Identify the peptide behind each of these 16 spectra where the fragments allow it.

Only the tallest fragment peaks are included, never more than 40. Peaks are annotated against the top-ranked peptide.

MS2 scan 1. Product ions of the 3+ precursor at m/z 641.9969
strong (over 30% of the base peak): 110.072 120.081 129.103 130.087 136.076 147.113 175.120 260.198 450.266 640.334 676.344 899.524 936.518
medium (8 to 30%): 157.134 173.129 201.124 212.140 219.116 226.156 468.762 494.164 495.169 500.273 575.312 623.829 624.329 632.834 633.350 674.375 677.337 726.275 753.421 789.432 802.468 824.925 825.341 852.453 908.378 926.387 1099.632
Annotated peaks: 129.10 = y1-H2O; 130.09 = y1-NH3; 136.08 = imm. Y; 147.11 = y1; 212.14 = b2-CH4SO; 260.20 = y2; 450.27 = y8++; 575.31 = y5; 640.33 = int(PKVEGE); 674.38 = y6; 726.28 = b6; 802.47 = y7; 824.93 = y15++; 825.34 = b7; 899.52 = y8; 908.38 = b8-H2O; 926.39 = b8; 1099.63 = y10
Sequence: M(ox)KGDYDVTVPKVEGEIK [very high, 99%]
Protein: Neuroblast differentiation-associated protein AHNAK (AHNAK, Q09666) | Residues: 1465-1481 | Neutral mass: 1922.969 Da

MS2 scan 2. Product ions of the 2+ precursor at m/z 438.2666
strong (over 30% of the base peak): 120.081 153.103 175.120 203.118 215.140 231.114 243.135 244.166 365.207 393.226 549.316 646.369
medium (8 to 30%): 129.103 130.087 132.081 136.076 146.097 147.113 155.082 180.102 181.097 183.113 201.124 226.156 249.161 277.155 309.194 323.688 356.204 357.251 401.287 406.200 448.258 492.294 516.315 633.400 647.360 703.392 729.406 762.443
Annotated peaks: 129.10 = y1-H2O; 130.09 = y1-NH3; 136.08 = imm. Y; 147.11 = y1; 249.16 = a2; 277.16 = b2; 729.41 = b6; 762.44 = y6
Sequence: IYPELLK [low, 60%]; alternatively anything else [low, 40%]
Neutral mass: 874.519 Da

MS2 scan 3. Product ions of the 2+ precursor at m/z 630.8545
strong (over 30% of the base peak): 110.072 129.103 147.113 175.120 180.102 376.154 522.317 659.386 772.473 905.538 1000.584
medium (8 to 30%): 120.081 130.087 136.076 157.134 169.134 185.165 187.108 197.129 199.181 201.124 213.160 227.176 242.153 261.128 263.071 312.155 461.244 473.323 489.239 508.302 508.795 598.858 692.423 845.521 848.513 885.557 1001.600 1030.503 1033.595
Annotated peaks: 175.12 = y1; 197.13 = b2-CH4SO; 261.13 = b2; 312.16 = b3-CH4SO; 376.15 = b3; 461.24 = a4; 473.32 = y4; 489.24 = b4; 598.86 = parent-CH4SO++; 659.39 = y6; 772.47 = y7; 885.56 = y8; 1000.58 = y9
Sequence: LM(ox)DLLGEGLKR [very high, 99%]
Protein: Arginine--tRNA ligase, cytoplasmic (RARS1, P54136) | Residues: 462-472 | Neutral mass: 1259.694 Da

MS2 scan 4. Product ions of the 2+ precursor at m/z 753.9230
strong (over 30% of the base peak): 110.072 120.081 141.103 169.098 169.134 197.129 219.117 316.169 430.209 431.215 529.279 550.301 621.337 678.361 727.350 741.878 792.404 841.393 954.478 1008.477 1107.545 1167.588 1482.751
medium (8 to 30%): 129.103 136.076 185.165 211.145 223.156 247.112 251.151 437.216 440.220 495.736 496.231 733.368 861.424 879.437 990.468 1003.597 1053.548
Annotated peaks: 120.08 = imm. F; 129.10 = y1-H2O; 219.12 = a2; 247.11 = b2; 1003.60 = y9
Sequence: M(ox)VSAVLQFGNIALK [low, 60%]; alternatively anything else [low, 40%]
Neutral mass: 1505.831 Da

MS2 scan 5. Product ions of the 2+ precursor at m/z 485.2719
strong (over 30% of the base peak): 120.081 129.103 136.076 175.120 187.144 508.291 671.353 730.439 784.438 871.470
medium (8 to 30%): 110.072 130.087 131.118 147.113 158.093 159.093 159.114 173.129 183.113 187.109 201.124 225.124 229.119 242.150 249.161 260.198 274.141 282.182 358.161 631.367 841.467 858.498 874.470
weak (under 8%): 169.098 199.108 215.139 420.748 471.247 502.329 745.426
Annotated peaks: 129.10 = y1-H2O; 130.09 = y1-NH3; 147.11 = y1; 225.12 = b2; 420.75 = y7-H2O++; 502.33 = y4; 631.37 = y5; 745.43 = y6; 841.47 = y7-NH3; 858.50 = y7
Sequence: (pyro)-QLNENLKK [high, 85%]; alternatively anything else [very low, 15%]
Neutral mass: 968.529 Da

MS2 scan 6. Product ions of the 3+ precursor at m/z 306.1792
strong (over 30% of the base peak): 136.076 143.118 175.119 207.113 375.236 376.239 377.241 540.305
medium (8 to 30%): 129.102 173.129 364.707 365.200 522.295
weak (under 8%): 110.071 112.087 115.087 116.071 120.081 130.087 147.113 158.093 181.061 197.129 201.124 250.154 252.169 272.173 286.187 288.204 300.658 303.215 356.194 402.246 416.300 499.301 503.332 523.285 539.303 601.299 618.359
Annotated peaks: 112.09 = imm. R-NH3; 129.10 = y1-H2O; 130.09 = y1-NH3; 143.12 = a2; 147.11 = y1; 252.17 = y4++; 286.19 = y2-NH3; 303.22 = y2; 364.71 = y6-H2O++; 365.20 = y6-NH3++; 416.30 = y3; 503.33 = y4; 618.36 = y5
Sequence: GLQDSIRK [very high, 99%]
Protein: Desmoplakin (DSP, P15924) | Residues: 394-401 | Neutral mass: 915.516 Da

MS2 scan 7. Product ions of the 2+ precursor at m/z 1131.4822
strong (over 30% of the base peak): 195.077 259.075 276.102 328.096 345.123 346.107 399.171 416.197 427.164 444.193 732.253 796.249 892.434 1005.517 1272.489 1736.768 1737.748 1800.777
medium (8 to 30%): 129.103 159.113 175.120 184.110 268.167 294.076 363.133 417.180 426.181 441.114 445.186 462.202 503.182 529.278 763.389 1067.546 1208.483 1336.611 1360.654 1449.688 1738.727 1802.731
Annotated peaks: 259.08 = b2-NH3; 268.17 = int(PGI); 276.10 = b2; 294.08 = y2; 345.12 = b3-H2O; 346.11 = b3-NH3; 363.13 = b3; 441.11 = y3; 444.19 = b4-H2O; 462.20 = b4; 503.18 = int(PEEM(ox)); 529.28 = int(PGIFN); 732.25 = y6-CH4SO; 796.25 = y6; 1272.49 = y10; 1336.61 = b12-NH3; 1449.69 = b13-NH3; 1736.77 = y15-CH4SO
Sequence: QM(ox)SVPGIFNPHEIPEEM(ox)C(cam)D [high, 90%]
Protein: Exportin-1 (XPO1, O14980) | Residues: 1053-1071 | Neutral mass: 2260.950 Da

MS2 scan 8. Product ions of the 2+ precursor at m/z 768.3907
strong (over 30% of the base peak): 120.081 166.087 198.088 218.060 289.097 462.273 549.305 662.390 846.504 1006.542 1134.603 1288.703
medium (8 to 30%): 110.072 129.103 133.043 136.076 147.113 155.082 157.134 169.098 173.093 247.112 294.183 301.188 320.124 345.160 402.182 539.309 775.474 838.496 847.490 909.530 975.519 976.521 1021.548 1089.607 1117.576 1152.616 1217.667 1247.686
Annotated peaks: 120.08 = imm. F; 129.10 = y1-H2O; 133.04 = imm. C(cam); 147.11 = y1; 169.10 = int(PA); 218.06 = b2; 289.10 = b3; 294.18 = y2; 345.16 = int(C(cam)AL); 402.18 = b4; 462.27 = y4; 549.31 = y5; 662.39 = y6; 775.47 = y7; 846.50 = y8; 1006.54 = y9; 1117.58 = y10-NH3; 1134.60 = y10; 1247.69 = y11
Sequence: GC(cam)ALQC(cam)AILSPAFK [very high, 99%]
Neutral mass: 1534.767 Da

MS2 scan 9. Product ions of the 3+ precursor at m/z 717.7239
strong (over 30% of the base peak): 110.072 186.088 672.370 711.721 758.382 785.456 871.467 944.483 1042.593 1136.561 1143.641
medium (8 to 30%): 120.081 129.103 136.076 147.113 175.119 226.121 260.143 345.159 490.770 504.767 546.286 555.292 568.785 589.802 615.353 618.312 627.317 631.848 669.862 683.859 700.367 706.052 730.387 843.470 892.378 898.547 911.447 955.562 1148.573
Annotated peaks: 110.07 = imm. H; 175.12 = y1; 504.77 = b9++; 546.29 = b10-H2O++; 555.29 = b10++; 589.80 = b11-H2O++; 615.35 = y5; 618.31 = b12-H2O++; 627.32 = b12++; 631.85 = y12-H2O++; 672.37 = y6; 683.86 = b13++; 711.72 = parent-H2O+++; 730.39 = a7; 758.38 = b7; 785.46 = y7; 843.47 = a8; 871.47 = b8; 898.55 = y8; 955.56 = y9; 1042.59 = y10; 1143.64 = y11
Sequence: RQVSASELHTSGILGPETLR [very high, 99%]
Protein: Epiplakin (EPPK1, P58107) | Neutral mass: 2150.150 Da

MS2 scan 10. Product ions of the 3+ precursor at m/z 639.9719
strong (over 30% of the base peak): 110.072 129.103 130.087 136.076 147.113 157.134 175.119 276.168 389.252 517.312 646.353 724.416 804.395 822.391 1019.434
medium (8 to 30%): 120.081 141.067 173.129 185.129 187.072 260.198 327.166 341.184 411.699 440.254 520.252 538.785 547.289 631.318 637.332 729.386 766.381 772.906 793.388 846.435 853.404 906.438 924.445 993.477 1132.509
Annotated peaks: 110.07 = imm. H; 157.13 = a2; 175.12 = y1; 185.13 = b2; 276.17 = y2; 389.25 = y3; 517.31 = y4; 520.25 = b5-H2O; 637.33 = b6; 646.35 = y5; 766.38 = b7; 793.39 = y6; 853.40 = b8; 906.44 = b9-H2O; 924.45 = b9
Sequence: LAESHVESASNM(ox)EQLTR [very high, 99%]
Protein: Laminin subunit gamma-2 (LAMC2, Q13753) | Residues: 764-780 | Neutral mass: 1916.894 Da

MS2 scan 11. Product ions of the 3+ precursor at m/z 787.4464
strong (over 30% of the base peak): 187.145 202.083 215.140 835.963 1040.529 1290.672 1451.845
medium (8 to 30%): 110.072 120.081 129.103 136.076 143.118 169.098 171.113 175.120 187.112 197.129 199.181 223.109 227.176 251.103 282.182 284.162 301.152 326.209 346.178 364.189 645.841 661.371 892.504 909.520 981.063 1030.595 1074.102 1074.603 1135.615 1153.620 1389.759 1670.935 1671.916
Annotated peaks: 110.07 = imm. H; 175.12 = y1; 202.08 = b2; 301.15 = b3; 981.06 = y17++; 1030.60 = y18++; 1451.85 = y12
Sequence: SNVVSSVVHPLLQLVPHLHER [high, 90%]
Protein: Neuromedin-U (NMU, P48645) | Residues: 117-137 | Neutral mass: 2359.317 Da

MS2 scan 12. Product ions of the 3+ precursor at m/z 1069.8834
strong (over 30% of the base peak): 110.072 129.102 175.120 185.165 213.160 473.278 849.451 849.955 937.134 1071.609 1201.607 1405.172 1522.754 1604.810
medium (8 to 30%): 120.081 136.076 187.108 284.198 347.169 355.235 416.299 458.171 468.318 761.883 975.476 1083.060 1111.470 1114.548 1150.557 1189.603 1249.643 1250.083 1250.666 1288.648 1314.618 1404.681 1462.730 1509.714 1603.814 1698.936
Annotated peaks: 110.07 = imm. H; 175.12 = y1; 284.20 = b3; 355.24 = b4; 468.32 = b5; 761.88 = y14++; 1114.55 = y21++; 1201.61 = y11; 1288.65 = y12; 1462.73 = y28++; 1522.75 = y14
Sequence: VALALLEAQAATGTIM(ox)DPHSPESLSVDEAVR [high, 90%]
Protein: Epiplakin (EPPK1, P58107) | Residues: 959-989 | Neutral mass: 3206.628 Da

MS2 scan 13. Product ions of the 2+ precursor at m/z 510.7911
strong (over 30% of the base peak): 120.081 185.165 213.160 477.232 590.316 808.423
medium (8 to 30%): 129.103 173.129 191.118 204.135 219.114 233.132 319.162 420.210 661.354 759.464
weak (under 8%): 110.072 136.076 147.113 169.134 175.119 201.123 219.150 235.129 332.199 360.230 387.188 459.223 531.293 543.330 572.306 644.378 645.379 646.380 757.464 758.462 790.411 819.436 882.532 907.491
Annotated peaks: 120.08 = imm. F; 129.10 = y1-H2O; 147.11 = y1; 185.17 = a2; 191.12 = int(FA-CO); 204.14 = y2; 213.16 = b2; 219.11 = int(FA); 319.16 = y3; 332.20 = int(FAL); 360.23 = b3; 387.19 = int(LGTD); 420.21 = y4; 459.22 = y5-H2O; 477.23 = y5; 572.31 = y6-H2O; 590.32 = y6; 661.35 = y7; 790.41 = y8-H2O; 808.42 = y8; 907.49 = y9
Sequence: LVFALGTDGK [very high, 99%]
Protein: Laminin subunit alpha-3 (LAMA3, Q16787) | Residues: 3044-3053 | Neutral mass: 1019.568 Da

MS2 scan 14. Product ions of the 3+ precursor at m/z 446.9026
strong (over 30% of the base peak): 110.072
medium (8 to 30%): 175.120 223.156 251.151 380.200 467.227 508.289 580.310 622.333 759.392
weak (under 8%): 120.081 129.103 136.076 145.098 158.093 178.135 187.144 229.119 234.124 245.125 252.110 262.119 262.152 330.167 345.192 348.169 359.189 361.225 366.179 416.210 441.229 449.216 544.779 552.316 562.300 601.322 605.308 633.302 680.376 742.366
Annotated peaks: 110.07 = imm. H; 120.08 = imm. F; 158.09 = y1-NH3; 175.12 = y1; 223.16 = a2; 229.12 = int(LD); 234.12 = int(NF-CO); 245.13 = y2-NH3; 251.15 = b2; 252.11 = int(HN); 262.12 = int(NF); 262.15 = y2; 330.17 = int(LDT); 348.17 = b3-H2O; 359.19 = b6++; 361.23 = y3; 366.18 = b3; 380.20 = y6++; 416.21 = b7++; 441.23 = parent-NH3+++; 449.22 = b4-H2O; 467.23 = b4; 508.29 = y4; 544.78 = y9++; 552.32 = a5; 562.30 = b5-H2O; 580.31 = b5; 601.32 = y10++; 605.31 = y5-NH3; 622.33 = y5; 742.37 = y6-NH3; 759.39 = y6
Sequence: HLDTLHNFVSR [very high, 99%]
Protein: Dystonin (DST, Q03001) | Residues: 697-707 | Neutral mass: 1337.686 Da

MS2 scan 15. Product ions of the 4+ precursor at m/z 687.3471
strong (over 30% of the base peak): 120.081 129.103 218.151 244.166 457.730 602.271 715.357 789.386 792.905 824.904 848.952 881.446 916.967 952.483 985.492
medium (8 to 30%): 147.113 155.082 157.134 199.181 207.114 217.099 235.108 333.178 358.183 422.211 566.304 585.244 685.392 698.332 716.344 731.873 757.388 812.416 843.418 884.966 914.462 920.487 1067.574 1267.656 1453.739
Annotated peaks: 120.08 = imm. F; 457.73 = y7++; 812.42 = b22+++; 824.90 = b15++; 881.45 = b16++; 914.46 = y7; 916.97 = b17++; 985.49 = y8
Sequence: DLLHFSSQVAQGM(ox)AFLASKNC(cam)IHR [low, 40%]; alternatively anything else [low, 60%]
Neutral mass: 2745.359 Da

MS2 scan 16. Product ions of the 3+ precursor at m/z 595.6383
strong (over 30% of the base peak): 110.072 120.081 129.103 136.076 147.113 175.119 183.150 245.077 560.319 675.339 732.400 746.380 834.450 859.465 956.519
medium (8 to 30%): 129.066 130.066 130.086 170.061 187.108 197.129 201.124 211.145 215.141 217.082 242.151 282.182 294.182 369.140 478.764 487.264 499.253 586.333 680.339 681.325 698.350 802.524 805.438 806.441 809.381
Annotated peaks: 175.12 = y1; 282.18 = int(PLA); 369.14 = b3-NH3; 478.76 = y9++; 499.25 = b4; 560.32 = y5; 675.34 = y6; 680.34 = b6-H2O; 681.33 = b6-NH3; 698.35 = b6; 746.38 = y7; 859.47 = y8; 956.52 = y9
Sequence: QEQIQAMPLADSQAVR [very high, 99%]
Protein: Plectin (PLEC, Q15149) | Residues: 1367-1382 | Neutral mass: 1783.893 Da

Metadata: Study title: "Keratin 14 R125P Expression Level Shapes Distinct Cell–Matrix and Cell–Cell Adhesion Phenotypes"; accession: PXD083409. This one is from Homo sapiens. The study asks how the expression level of the dominant keratin 14 R125P mutation, which causes epidermolysis bullosa simplex, reshapes the adhesome and matrisome. Integrin adhesion complexes were isolated from isogenic human keratinocyte lines expressing defined ratios of wild-type and mutant K14 and quantified by label-free spectral-count proteomics. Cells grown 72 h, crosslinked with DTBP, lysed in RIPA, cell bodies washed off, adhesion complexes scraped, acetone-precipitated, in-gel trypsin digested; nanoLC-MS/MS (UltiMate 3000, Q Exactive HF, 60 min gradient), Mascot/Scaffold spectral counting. Sample details: material: integrin adhesion complexes from keratinocytes; time: 72 h culture; extract: DTBP-crosslinked integrin adhesion complex isolation, in-gel trypsin digestion. Proteolytic enzyme: trypsin. Instrument: Q Exactive HF.